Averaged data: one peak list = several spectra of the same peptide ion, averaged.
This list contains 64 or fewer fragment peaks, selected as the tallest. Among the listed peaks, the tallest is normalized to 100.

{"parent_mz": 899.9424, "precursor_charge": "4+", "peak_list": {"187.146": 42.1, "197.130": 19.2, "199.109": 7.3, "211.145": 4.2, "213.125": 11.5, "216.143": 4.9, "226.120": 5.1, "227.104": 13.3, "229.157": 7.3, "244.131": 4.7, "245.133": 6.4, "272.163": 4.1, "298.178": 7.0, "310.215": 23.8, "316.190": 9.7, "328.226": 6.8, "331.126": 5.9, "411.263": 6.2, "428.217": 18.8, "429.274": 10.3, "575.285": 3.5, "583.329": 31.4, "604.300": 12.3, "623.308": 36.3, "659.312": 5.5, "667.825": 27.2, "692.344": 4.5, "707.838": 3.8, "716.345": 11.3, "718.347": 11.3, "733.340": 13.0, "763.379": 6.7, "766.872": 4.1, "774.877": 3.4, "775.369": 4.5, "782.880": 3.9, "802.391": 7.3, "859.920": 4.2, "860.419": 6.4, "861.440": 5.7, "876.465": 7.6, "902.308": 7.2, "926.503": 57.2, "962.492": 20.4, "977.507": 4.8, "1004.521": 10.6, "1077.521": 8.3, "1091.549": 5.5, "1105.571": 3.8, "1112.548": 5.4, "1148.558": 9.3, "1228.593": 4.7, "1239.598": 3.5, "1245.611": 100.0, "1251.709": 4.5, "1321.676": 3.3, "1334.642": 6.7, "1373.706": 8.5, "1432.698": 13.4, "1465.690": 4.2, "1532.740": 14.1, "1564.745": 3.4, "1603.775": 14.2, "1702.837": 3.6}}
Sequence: LTITPETIN(deam)HALQSQDMVATWPADTKEGWWR
Posterior probability: 0.90
Mods: deamidation on N9; Molecular formula: C161H242N42O50S; Intensity explained: 57%; Protein: Protein YhjJ (yhjJ, P37648); Residues: 149-179; Protein's organism: Escherichia coli
Peaks accounted for: 604.300 is y4 | 733.340 is y5 | 861.440 is y6 | 962.492 is y7 | 1077.521 is y8 | 1148.558 is y9 | 1245.611 is y10 | 623.308 is y10++ | 716.345 is y11++ | 1532.740 is y12 | 766.872 is y12++ | 1603.775 is y13 | 802.391 is y13++ | 1702.837 is y14 | 328.226 is b3 | 429.274 is b4 | 1228.593 is y10-NH3 | 707.838 is y11-NH3++ | 197.130 is b2-H2O | 310.215 is b3-H2O | 411.263 is b4-H2O | 187.146 is a2 | 199.109 is internal TP | 227.104 is internal PE | 272.163 is internal VAT | 298.178 is internal TIT-H2O | 316.190 is internal TIT | 331.126 is internal SQD

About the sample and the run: Sampled organism(s): Escherichia coli. MS2 fragmentation method: HCD.